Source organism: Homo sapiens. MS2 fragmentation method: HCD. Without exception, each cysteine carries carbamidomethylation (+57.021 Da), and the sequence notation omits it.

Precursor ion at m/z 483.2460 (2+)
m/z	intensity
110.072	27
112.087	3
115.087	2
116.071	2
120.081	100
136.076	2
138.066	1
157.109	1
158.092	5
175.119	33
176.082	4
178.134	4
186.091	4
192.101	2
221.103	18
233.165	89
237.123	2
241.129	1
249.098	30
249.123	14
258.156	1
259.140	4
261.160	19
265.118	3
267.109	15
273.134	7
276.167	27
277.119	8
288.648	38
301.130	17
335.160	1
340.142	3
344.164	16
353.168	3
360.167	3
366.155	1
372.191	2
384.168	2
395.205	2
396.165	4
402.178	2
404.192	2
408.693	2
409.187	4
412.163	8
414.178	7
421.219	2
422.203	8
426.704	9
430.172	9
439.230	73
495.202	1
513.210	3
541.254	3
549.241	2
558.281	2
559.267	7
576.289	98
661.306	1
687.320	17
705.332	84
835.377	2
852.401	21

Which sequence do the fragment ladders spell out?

Precursor (2+) at m/z 483.2460: neutral mass 964.477 Da.

The y-ion series, read from the C-terminus, with a start of 19.018 (water plus a proton):
y1 175.119: +156.101 = R
y2 276.167: +101.048 = T
y3 439.230: +163.063 = Y
y4 576.289: +137.059 = H
y5 705.332: +129.043 = E
y6 852.401: +147.069 = F
What is left from the last y ion to MH+: 113.08 = L/I

Peptide matched to the spectrum: LFEHYTR, computed mass 964.477 Da. Caveat: nothing in these steps tells L from I.

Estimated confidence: 99%
Peak labels:
175.119 → y1+
276.167 → y2+
439.230 → y3+
576.289 → y4+
288.648 → y4++
705.332 → y5+
353.168 → y5++
852.401 → y6+
426.704 → y6++
261.160 → b2+
157.109 → y1-H2O+
158.092 → y1-NH3+
258.156 → y2-H2O+
259.140 → y2-NH3+
421.219 → y3-H2O+
422.203 → y3-NH3+
558.281 → y4-H2O+
559.267 → y4-NH3+
687.320 → y5-H2O+
344.164 → y5-H2O++
835.377 → y6-NH3+
372.191 → b3-H2O+
233.165 → a2+
237.123 → int YT-CO
249.098 → int EH-H2O
249.123 → int FE-CO
265.118 → int YT
267.109 → int EH
273.134 → int HY-CO
277.119 → int FE
301.130 → int HY
384.168 → int HYT-H2O
396.165 → int FEH-H2O
402.178 → int HYT
412.163 → int EHY-H2O
414.178 → int FEH
430.172 → int EHY
110.072 → imm(H)
112.087 → imm(R-NH3)
120.081 → imm(F)
136.076 → imm(Y)